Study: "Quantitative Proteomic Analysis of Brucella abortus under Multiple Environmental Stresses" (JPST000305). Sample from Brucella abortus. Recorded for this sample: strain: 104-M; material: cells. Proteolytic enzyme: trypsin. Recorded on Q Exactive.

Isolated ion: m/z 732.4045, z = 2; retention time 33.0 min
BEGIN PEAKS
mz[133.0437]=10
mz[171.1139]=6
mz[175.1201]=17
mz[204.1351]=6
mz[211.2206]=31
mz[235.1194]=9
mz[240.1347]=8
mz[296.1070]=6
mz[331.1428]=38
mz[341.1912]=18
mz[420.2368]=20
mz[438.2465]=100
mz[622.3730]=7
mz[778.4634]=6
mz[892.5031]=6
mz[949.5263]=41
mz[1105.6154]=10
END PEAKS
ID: LGSTGVGNGVAIPHGK
Probability: 99%
Modified residues: none
Error: +3.6 ppm
Matched intensity: 70%
Cleavages seen: 9 of 15
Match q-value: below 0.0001
Protein match: PtsN, PTS system, nitrogen regulatory IIA component (ptsN, Q57FL5)
Protein positions: 53-68
Stretches of unproven order: L1-G2, S3-T4, G5-V6, G9-V10, A11-I12, G15-K16
Fragment assignments:
y2 +GK: 204.1351
y3 +H: 341.1912
y4 +P: 438.2465
y6 +AI: 622.3730
y8 +GV: 778.4634
y9 +N: 892.5031
y10 +G: 949.5263
y12 +GV: 1105.6154
b2 +LG: 171.1139
y4-H2O: 420.2368
b3-H2O: 240.1347
internal-PH: 235.1194